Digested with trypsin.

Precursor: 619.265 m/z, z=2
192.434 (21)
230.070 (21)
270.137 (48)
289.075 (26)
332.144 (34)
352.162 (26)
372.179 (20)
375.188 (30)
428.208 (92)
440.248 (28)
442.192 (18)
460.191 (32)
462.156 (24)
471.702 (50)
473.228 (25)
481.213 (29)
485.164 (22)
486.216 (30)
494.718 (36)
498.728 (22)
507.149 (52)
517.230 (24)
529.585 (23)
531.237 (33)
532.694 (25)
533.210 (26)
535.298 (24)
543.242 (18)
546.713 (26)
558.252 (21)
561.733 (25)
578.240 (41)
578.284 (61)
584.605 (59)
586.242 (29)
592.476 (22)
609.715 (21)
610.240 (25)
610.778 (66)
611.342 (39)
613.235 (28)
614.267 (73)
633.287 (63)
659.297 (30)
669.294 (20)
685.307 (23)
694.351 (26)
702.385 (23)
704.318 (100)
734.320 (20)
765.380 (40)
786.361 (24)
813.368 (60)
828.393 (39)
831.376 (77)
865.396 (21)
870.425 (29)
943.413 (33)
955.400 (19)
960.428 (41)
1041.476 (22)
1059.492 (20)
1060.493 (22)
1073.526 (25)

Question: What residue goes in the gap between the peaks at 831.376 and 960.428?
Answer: Here the gap is 129.052, a match for glutamate (E) with its residue mass of 129.043.

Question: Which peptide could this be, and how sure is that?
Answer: TATTEQAQEVC(cam)
Conf.: confident, 99%

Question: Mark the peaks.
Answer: 734.32 is y6+, 375.19 is b4+, 831.38 is b8+, 960.43 is b9+, 1059.49 is b10+, 486.22 is b5-H2O+, 614.27 is b6-H2O+, 685.31 is b7-H2O+, 813.37 is b8-H2O+, 943.41 is b9-NH3+, 1041.48 is b10-H2O+, 1060.49 is b10+ iso1

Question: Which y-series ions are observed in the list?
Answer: y6.

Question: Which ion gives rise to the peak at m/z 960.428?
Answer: You are looking at b9+ at m/z 960.428, which corresponds to the first 9 residues (TATTEQAQE), charge 1+.

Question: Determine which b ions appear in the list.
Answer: b4, b8, b9 and b10.

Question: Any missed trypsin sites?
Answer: None.